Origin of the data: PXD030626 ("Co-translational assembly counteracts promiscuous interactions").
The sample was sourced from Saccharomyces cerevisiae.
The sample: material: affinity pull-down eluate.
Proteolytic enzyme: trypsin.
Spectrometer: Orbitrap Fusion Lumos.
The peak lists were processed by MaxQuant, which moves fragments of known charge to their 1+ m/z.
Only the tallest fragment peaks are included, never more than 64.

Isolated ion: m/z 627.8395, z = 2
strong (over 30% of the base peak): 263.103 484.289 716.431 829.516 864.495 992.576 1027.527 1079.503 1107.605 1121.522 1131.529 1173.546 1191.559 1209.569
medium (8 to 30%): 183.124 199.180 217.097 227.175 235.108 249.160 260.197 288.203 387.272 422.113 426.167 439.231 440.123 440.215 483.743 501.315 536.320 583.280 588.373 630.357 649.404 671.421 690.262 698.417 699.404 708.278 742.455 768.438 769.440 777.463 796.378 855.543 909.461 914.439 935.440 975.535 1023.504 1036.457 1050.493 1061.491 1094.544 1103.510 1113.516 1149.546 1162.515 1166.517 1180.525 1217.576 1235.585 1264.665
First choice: FDYLQNTILK (almost certain, 99%)
Explained intensity: 27% | Source protein: Protein MLP1 (MLP1, Q02455) | Precursor neutral mass: 1253.664 Da
Fragment assignments:
992.576,y_8
716.431,y_6
829.516,y_7
263.103,b_2
1107.605,y_9
235.108,a_2
699.404,y_6-NH3
588.373,y_5
426.167,b_3
260.197,y_2
698.417,y_6-H2O